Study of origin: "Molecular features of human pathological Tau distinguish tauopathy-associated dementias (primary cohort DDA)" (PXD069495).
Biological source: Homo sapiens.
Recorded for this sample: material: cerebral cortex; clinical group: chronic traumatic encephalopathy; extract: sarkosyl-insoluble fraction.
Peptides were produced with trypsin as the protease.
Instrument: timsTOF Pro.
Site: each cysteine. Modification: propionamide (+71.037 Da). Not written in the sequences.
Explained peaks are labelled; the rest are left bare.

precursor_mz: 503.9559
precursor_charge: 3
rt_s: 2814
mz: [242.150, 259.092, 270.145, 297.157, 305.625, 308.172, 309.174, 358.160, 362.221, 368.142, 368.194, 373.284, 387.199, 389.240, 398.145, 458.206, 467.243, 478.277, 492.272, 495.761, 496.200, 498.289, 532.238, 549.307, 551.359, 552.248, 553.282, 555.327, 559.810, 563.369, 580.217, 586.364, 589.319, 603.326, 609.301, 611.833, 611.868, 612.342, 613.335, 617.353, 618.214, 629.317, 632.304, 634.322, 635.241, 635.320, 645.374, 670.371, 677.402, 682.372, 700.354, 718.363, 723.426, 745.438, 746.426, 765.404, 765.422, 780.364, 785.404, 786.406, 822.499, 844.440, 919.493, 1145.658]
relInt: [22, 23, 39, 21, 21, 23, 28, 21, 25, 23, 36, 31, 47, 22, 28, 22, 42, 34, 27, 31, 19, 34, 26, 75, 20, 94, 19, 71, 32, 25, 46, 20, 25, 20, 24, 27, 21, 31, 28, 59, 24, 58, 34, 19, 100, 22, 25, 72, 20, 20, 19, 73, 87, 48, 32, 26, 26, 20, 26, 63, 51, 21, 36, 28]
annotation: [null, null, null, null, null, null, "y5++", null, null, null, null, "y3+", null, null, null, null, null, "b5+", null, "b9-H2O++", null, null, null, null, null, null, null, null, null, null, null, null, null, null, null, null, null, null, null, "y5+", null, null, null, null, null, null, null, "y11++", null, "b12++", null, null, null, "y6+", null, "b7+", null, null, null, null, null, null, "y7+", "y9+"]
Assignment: GIGHLLCKDELLK
Probability: 0.99
Mods: only the fixed ones
Molecular formula: C67H116N18O19S
Theoretical neutral mass: 1508.8385 Da
Precursor mass error: +4.9 ppm
Cleavages seen: 8 of 12
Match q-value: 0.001
From protein: D-glutamate cyclase, mitochondrial (DGLUCY, Q7Z3D6)
Position in protein: 310-322
Organism: Homo sapiens
Measured neutral mass: 1508.846 Da
Stretches of unproven order: G1-I2, G3-H4, D9-E10